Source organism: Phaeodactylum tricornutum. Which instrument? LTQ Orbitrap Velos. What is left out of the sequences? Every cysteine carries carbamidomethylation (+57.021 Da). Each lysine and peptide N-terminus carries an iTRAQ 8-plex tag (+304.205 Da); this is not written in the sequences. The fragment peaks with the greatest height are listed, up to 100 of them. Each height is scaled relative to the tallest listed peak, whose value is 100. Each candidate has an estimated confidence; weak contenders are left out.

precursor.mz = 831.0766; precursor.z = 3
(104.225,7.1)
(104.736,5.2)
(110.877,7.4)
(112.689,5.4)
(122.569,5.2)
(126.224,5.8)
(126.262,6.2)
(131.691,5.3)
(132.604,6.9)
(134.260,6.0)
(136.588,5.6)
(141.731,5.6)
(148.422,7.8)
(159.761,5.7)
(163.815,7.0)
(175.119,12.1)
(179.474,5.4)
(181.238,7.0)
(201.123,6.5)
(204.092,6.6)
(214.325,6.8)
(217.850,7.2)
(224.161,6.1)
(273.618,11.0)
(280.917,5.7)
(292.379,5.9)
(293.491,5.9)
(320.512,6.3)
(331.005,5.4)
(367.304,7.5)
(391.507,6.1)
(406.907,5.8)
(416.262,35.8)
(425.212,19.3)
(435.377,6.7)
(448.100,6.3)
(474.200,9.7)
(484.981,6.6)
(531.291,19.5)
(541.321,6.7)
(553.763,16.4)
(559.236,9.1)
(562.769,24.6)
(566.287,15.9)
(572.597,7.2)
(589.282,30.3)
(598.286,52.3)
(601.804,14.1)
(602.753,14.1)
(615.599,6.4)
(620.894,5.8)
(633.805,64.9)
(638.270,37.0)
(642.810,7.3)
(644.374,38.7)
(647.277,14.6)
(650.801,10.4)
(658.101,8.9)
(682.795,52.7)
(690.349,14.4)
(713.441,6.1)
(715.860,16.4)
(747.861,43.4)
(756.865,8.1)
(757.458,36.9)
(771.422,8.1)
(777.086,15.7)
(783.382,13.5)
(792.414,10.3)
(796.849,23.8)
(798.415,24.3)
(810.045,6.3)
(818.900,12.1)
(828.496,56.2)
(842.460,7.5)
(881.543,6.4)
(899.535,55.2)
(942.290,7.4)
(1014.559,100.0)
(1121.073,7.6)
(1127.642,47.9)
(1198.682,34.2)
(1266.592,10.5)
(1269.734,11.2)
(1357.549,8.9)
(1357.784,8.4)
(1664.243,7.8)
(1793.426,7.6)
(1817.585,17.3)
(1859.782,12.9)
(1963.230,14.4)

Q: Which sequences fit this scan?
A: RGS[Phospho]M[Oxidation]DSTSAALDAAILDLQR
Probability correct: 0.85
Runners-up: RGSM[Oxidation]DSTS[Phospho]AALDAAILDLQR (prob. 0.05)

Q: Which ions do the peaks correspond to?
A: y1 at 175.119; y3 at 416.262; b5-H3PO4 2+ at 425.212; b5 2+ at 474.200; y4 at 531.291; b7-H2O 2+ at 559.236; b8-H3PO4 2+ at 562.769; b9-H3PO4 2+ at 598.286; b8-H2O 2+ at 602.753; b10-H3PO4 2+ at 633.805; b9-H2O 2+ at 638.270; y5 at 644.374; b9 2+ at 647.277; b10 2+ at 682.795; b11-H3PO4 2+ at 690.349; b12-H3PO4 2+ at 747.861; y6 at 757.458; b13-H3PO4 2+ at 783.382; b12 2+ at 796.849; prec-H3PO4 3+ at 798.415; b14-H3PO4 2+ at 818.900; y7 at 828.496; y8 at 899.535; y9 at 1014.559; y10 at 1127.642; y11 at 1198.682